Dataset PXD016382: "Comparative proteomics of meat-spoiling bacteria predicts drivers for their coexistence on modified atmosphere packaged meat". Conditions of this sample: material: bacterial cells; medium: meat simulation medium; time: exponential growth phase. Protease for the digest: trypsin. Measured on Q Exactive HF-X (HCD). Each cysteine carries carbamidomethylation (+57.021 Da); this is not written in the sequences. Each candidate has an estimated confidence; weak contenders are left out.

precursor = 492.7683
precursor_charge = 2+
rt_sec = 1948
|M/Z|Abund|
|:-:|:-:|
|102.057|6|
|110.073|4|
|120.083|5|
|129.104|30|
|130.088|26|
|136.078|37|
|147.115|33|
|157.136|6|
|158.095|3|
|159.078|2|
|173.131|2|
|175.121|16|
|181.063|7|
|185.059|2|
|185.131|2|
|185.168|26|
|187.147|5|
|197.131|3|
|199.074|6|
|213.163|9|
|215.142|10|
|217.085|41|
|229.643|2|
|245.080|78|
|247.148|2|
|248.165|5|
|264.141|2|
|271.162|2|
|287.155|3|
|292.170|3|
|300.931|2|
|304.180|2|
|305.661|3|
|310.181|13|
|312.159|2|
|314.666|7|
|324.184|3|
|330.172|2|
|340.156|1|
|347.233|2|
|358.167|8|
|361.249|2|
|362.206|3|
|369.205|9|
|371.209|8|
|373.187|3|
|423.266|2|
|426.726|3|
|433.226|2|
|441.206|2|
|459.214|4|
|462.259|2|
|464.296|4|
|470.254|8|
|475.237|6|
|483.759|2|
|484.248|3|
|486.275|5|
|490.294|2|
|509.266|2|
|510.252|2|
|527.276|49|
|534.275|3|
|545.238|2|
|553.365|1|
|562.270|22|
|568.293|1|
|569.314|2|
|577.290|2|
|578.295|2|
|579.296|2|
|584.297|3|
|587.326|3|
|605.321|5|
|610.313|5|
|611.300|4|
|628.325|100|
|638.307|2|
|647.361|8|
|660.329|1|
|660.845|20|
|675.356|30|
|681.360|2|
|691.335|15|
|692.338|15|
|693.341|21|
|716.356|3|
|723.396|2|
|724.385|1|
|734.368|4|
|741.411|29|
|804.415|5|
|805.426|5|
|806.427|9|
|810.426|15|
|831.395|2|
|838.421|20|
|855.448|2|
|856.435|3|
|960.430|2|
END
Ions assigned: 147.115 is y1, 310.181 is y2, 423.266 is y3, 681.360 is y5, 304.180 is b2, 433.226 is b3, 562.270 is b4, 675.356 is b5, 838.421 is b6, 129.104 is y1-H2O, 130.088 is y1-NH3, 292.170 is y2-H2O, 287.155 is b2-NH3, 545.238 is b4-NH3, 534.275 is a4, 647.361 is a5, 810.426 is a6, 483.759 is precursor-H2O++, 102.057 is Imm-E, 120.083 is Imm-F, 136.078 is Imm-Y
First choice: FREELYK [95%]
Calculated mass: 983.5076 Da; Precursor error: +14.6 ppm; Explained intensity: 29%; Backbone bonds with an ion: 5 of 6; Protein match: Lipid II isoglutaminyl synthase (glutamine-hydrolyzing) subunit MurT (murT, A0A1D2LSK5); Location: 434-440; Observed mass: 983.522 Da; Stretches of unproven order: F1-R2